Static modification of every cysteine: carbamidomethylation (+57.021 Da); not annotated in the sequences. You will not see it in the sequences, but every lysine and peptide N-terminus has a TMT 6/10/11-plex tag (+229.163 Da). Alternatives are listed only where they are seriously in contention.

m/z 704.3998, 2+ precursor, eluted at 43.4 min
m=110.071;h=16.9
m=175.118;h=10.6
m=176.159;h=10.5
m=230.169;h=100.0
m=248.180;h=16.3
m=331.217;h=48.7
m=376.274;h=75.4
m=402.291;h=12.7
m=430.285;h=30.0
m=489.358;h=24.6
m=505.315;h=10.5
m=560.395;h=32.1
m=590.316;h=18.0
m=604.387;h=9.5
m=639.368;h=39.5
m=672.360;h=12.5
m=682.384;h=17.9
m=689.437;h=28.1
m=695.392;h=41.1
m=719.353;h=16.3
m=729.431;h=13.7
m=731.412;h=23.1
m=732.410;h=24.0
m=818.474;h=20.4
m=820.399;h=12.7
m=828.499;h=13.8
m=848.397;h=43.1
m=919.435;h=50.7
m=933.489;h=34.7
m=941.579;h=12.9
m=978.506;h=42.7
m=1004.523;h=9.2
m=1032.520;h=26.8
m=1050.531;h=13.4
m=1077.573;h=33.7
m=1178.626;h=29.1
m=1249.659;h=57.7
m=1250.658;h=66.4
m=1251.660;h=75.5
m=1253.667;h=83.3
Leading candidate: TVCEEALK (0.99)
Modifications: only the fixed ones
Formula: C55[13C]8H108N12[15N]2O19S
Precursor error: +0.4 ppm
Matched intensity: 53%
Backbone bonds with an ion: 7 of 7
Source protein: Citramalyl-CoA lyase (CLYBL, A0ABI7WN51)
Residues: 272-279
Observed mass: 1406.785 Da
Residues whose order the peaks leave open: none
Labelled peaks:
m=110.071;h=16.9 [unassigned]
m=175.118;h=10.6 [unassigned]
m=176.159;h=10.5 [unassigned]
m=230.169;h=100.0 [intact tag]
m=248.180;h=16.3 [unassigned]
m=331.217;h=48.7 [b1]
m=376.274;h=75.4 [y1]
m=402.291;h=12.7 [a2]
m=430.285;h=30.0 [b2]
m=489.358;h=24.6 [y2]
m=505.315;h=10.5 [unassigned]
m=560.395;h=32.1 [y3]
m=590.316;h=18.0 [b3]
m=604.387;h=9.5 [unassigned]
m=639.368;h=39.5 [unassigned]
m=672.360;h=12.5 [unassigned]
m=682.384;h=17.9 [unassigned]
m=689.437;h=28.1 [y4]
m=695.392;h=41.1 [parent-H2O 2+]
m=719.353;h=16.3 [b4]
m=729.431;h=13.7 [unassigned]
m=731.412;h=23.1 [unassigned]
m=732.410;h=24.0 [unassigned]
m=818.474;h=20.4 [y5]
m=820.399;h=12.7 [a5]
m=828.499;h=13.8 [unassigned]
m=848.397;h=43.1 [b5]
m=919.435;h=50.7 [b6]
m=933.489;h=34.7 [unassigned]
m=941.579;h=12.9 [unassigned]
m=978.506;h=42.7 [y6]
m=1004.523;h=9.2 [a7]
m=1032.520;h=26.8 [b7]
m=1050.531;h=13.4 [unassigned]
m=1077.573;h=33.7 [y7]
m=1178.626;h=29.1 [unassigned]
m=1249.659;h=57.7 [unassigned]
m=1250.658;h=66.4 [unassigned]
m=1251.660;h=75.5 [unassigned]
m=1253.667;h=83.3 [unassigned]

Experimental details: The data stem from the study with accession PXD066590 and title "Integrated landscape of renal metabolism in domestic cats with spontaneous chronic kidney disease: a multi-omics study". Species of origin: Felis catus. Conditions of this sample: material: kidney cortex. Enzyme: trypsin. Note that the instrument was Orbitrap Fusion Lumos.